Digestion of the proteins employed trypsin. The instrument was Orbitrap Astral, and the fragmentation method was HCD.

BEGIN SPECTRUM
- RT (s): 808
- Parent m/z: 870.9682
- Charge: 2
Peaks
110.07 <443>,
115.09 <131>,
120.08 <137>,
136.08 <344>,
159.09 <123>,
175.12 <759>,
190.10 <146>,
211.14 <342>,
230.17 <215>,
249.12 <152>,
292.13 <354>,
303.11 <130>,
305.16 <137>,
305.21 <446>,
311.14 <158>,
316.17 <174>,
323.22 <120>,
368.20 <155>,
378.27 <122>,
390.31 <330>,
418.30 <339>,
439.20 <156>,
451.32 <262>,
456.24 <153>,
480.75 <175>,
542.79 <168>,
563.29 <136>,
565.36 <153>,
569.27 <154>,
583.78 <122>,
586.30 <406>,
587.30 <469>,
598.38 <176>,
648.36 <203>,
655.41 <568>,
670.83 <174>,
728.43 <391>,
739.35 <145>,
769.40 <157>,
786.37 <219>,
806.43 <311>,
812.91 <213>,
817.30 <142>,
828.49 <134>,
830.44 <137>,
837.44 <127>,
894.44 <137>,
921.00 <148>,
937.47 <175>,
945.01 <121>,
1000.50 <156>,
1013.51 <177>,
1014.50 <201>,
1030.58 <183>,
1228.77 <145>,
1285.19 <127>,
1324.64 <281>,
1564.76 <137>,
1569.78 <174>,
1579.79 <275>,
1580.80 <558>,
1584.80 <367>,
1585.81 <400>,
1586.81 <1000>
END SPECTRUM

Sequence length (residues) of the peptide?
11 residues long.

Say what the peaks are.
120.08	immonium F
136.08	immonium Y
175.12	y1
305.16	y2-NH3
305.21	whole tag
390.31	a1
418.30	b1
439.20	FYQ internal
565.36	b2
569.27	y4-NH3
586.30	y4
728.43	b3
786.37	y6
1013.51	y8

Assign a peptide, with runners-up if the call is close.
#1 [TMTpro]-LFYQVAEYTFR	0.98

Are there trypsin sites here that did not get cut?
Zero missed sites.

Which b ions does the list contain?
b1, b2 and b3.

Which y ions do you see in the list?
y1, y4, y6 and y8.